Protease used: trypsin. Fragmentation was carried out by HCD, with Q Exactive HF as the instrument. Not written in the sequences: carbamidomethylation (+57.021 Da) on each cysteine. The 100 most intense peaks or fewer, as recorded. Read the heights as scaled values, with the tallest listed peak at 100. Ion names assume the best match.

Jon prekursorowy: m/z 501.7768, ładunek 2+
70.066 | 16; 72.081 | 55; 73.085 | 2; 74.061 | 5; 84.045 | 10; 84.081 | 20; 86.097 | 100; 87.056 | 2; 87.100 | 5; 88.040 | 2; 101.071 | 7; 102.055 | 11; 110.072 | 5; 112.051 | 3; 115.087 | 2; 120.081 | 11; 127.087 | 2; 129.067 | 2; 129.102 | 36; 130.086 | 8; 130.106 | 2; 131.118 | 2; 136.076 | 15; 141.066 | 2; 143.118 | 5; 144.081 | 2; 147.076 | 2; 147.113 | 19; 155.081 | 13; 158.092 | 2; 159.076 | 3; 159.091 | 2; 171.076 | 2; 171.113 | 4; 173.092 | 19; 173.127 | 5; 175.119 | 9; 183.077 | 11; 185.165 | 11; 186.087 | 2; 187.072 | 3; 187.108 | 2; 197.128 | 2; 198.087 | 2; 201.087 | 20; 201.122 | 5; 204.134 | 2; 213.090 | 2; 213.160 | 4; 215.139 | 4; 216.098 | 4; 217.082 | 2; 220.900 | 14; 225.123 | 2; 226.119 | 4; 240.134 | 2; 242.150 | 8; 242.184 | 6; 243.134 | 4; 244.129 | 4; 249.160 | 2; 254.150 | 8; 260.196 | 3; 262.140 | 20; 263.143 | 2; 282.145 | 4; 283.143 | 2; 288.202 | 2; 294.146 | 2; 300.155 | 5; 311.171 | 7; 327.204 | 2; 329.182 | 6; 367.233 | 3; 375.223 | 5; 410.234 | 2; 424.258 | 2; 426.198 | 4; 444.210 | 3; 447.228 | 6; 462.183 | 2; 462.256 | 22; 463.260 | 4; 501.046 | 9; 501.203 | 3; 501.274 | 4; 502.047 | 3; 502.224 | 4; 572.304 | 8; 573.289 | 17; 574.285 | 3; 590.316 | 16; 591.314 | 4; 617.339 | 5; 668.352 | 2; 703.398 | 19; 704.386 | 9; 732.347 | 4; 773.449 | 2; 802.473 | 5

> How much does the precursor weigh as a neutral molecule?
M = (m/z − 1.00728) × 2 = 1001.539 Da.

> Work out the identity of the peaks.
72.081 imm. V
73.085 imm. V+i
84.045 imm. E-H2O
84.081 imm. K-NH3
86.097 imm. L/I
87.100 imm. L/I+i
88.040 imm. D
101.071 imm. Q
102.055 a1
129.102 y1-H2O
130.086 y1-NH3
130.106 y1-H2O+i
143.118 internal-AV-CO
147.113 y1
171.113 internal-AV
173.092 a2
173.127 internal-SI-CO
183.077 b2-H2O
185.165 internal-VI-CO
198.087 internal-QS-H2O
201.087 b2
201.122 internal-SI
213.160 internal-VI
216.098 internal-QS
242.150 internal-IQ
244.129 y2-H2O
262.140 y2
263.143 y2+i
282.145 b3-H2O
300.155 b3
311.171 internal-IQS-H2O
329.182 internal-IQS
375.223 y3
444.210 internal-QSID
462.256 y4
463.260 y4+i
572.304 y5-H2O
573.289 y5-NH3
590.316 y5
591.314 y5+i
703.398 y6
802.473 y7

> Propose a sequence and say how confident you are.
EAVIQSIDK [99%]